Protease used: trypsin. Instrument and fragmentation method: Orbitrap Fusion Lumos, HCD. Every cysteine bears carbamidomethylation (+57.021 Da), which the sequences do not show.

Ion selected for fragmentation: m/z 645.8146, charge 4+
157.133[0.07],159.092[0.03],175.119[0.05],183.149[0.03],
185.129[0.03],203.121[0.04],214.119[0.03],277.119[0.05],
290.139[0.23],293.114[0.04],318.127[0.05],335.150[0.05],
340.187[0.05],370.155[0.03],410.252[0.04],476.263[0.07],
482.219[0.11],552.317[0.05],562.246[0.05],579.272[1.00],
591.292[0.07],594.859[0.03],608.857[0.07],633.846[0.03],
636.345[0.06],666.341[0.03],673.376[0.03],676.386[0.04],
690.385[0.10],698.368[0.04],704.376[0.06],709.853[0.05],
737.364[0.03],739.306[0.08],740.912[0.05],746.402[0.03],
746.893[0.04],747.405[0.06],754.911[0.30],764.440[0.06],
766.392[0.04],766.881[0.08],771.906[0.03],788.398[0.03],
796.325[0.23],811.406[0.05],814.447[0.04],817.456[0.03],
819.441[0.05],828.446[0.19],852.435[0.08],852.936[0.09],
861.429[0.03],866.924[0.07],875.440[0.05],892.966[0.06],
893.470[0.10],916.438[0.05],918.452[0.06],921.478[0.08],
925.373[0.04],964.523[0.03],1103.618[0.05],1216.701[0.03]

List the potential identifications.
VGPRPEKPIEIYEFEGCPFCR (confidence 99%)

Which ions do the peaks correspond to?
175.119	y1
277.119	int. EF
290.139	y4(2+)
293.114	int. YE
318.127	y2-NH3
335.150	y2
340.187	int. PIE
370.155	y5(2+)
410.252	b4
482.219	y3
552.317	b10(2+)
562.246	y4-NH3
579.272	y4
608.857	b11(2+)
636.345	b6
690.385	b12(2+)
739.306	y5
746.402	b13-NH3(2+)
754.911	b13(2+)
764.440	b7
796.325	y6
819.441	b14-H2O(2+)
828.446	b14(2+)
892.966	b15(2+)
893.470	b15(2+) M+1
921.478	b16(2+)
925.373	y7
1103.618	b10
1216.701	b11
Further peaks fit a co-eluting peptide: AIQENGNDKFLIDGFPR (3+), giving b2 185.129, y4 476.263, y5 591.292, y6 704.376, y7 817.456, y8 964.523